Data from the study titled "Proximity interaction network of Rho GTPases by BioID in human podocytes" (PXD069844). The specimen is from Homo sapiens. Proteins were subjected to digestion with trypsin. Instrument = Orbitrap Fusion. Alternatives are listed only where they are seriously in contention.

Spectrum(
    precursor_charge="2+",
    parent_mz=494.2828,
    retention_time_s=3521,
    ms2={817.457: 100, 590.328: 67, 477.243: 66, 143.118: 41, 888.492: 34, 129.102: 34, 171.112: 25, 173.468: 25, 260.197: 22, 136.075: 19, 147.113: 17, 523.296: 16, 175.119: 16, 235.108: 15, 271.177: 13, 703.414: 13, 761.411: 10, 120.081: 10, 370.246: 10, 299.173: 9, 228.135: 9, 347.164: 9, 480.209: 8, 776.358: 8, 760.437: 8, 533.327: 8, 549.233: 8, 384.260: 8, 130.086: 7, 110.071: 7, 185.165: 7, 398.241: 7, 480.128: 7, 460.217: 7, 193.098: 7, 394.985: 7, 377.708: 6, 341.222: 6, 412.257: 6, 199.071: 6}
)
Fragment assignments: 143.118 is a2; 171.112 is b2; 175.119 is y1; 228.135 is b3; 299.173 is internal AGGL; 341.222 is internal GGLL; 370.246 is a5; 398.241 is b5; 460.217 is y5-NH3; 477.243 is y5; 590.328 is y6; 703.414 is y7; 760.437 is y8; 817.457 is y9; 888.492 is y10
Likeliest peptide: VAGGLLGSGTR
Probability: 99%
Backbone bonds with an ion: 7 of 10
Organism: Homo sapiens
Precursor neutral mass: 986.551 Da
Residues the ladder does not order: G7-T10